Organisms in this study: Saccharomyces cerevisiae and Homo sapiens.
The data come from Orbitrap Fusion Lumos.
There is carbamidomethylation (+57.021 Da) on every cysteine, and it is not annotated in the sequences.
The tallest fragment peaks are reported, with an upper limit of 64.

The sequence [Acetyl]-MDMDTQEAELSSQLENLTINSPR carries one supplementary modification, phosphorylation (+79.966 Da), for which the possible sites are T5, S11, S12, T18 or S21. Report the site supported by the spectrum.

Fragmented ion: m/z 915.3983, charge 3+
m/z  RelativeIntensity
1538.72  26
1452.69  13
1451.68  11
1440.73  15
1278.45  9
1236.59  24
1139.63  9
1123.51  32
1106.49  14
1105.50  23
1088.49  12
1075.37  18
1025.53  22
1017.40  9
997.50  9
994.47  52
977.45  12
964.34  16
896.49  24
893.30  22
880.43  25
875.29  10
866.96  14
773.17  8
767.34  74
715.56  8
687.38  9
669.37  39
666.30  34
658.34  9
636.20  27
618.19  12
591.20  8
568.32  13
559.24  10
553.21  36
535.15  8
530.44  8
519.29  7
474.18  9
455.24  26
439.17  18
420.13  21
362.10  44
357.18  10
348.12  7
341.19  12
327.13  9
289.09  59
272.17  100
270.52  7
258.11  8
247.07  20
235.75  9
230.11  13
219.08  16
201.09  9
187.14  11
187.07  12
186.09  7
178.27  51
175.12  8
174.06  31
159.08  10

The observation of y3 at 439.17, y4 at 553.21 and y5 at 666.30 is consistent with S21 and inconsistent with T18. y4 at 553.21, y6 at 767.34 and y8 at 994.47 can be explained by S21 but not by S12. The fragment evidence, y4 at 553.21, y6 at 767.34 and y8 at 994.47, agrees with S21 but not with S11. Assigned site S21: [Acetyl]-MDMDTQEAELSSQLENLTINS[Phospho]PR.

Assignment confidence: very strong, 99%
Peak assignments:
| m/z | ion |
|---|---|
| 175.12 | y1 |
| 272.17 | y2 |
| 439.17 | y3 |
| 553.21 | y4 |
| 666.30 | y5 |
| 767.34 | y6 |
| 880.43 | y7 |
| 994.47 | y8 |
| 1123.51 | y9 |
| 1236.59 | y10 |
| 1451.68 | y12 |
| 1538.72 | y13 |
| 174.06 | b1 |
| 289.09 | b2 |
| 420.13 | b3 |
| 535.15 | b4 |
| 636.20 | b5 |
| 893.30 | b7 |
| 964.34 | b8 |
| 341.19 | y3-98 |
| 455.24 | y4-98 |
| 568.32 | y5-98 |
| 669.37 | y6-98 |
| 896.49 | y8-98 |
| 977.45 | y8-17 |
| 1025.53 | y9-98 |
| 1106.49 | y9-17 |
| 1440.73 | y13-98 |
| 618.19 | b5-18 |
| 875.29 | b7-18 |
| 1075.37 | b9-18 |
| 201.09 | internal-EA |
| 219.08 | internal-DM-28 |
| 230.11 | internal-TQ |
| 247.07 | internal-DM |
| 258.11 | internal-QE |
| 348.12 | internal-MDT |
| 357.18 | internal-LEN |
| 362.10 | internal-DMD |
| 474.18 | internal-DTQE |
| 1452.69 | y12+i |